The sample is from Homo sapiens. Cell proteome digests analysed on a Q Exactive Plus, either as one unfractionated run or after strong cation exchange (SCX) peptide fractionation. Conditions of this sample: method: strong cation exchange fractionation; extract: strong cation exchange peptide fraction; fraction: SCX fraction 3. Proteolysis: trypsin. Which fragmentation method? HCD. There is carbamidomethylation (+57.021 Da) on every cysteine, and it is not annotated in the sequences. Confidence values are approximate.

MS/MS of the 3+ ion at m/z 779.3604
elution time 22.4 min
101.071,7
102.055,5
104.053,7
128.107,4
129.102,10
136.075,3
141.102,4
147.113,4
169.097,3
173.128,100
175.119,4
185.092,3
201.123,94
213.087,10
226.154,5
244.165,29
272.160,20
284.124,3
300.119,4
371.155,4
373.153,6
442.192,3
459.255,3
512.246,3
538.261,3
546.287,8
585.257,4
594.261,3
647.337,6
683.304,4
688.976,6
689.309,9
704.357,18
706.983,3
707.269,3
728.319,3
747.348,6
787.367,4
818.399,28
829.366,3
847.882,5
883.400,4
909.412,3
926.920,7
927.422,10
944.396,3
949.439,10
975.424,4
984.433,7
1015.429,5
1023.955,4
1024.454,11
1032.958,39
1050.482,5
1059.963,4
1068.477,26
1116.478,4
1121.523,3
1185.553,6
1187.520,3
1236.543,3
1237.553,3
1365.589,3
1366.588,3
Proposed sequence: TVAPDSASNKEDATMNGTSSQPK
Match probability: 0.99
PTMs: none | Molecular formula: C93H154N28O40S | Calculated monoisotopic mass: 2335.0598 Da | Intensity explained: 88% | Bonds covered: 19 of 22 | Protein's organism: Homo sapiens | Order taken from the database: T1-V2, S8-N9, S20-Q21
Peak labels: a2+ = 173.128 | b2+ = 201.123 | y20++ = 1032.958 | y2+ = 244.165 | y8+ = 818.399 | y21++ = 1068.477 | b3+ = 272.160 | y7+ = 704.357 | y20-NH3++ = 1024.454 | internal PD = 213.087 | y9+ = 949.439 | y1-H2O+ = 129.102 | y18++ 13C = 927.422 | y20+++ 13C = 689.309 | y5+ = 546.287 | imm(Q) = 101.071 | y18++ = 926.920 | y19++ = 984.433 | imm(M) = 104.053 | y6+ = 647.337 | y14++ = 747.348 | y20+++ = 688.976 | y10+ = 1050.482 | y16++ = 847.882 | y2-H2O+ = 226.154 | imm(E) = 102.055 | y13++ = 683.304 | y19-H2O++ = 975.424 | internal PDS = 300.119 | internal APDS = 371.155 | y21-NH3++ = 1059.963 | internal AP-CO = 141.102 | y1+ = 147.113 | y17++ = 883.400 | y20-H2O++ = 1023.955 | y4+ = 459.255 | internal PD-CO = 185.092 | y11+ = 1121.523 | y12+ 13C = 1237.553 | internal APD = 284.124 | y13+ 13C = 1366.588 | y12+ = 1236.543 | y13+ = 1365.589 | internal AP = 169.097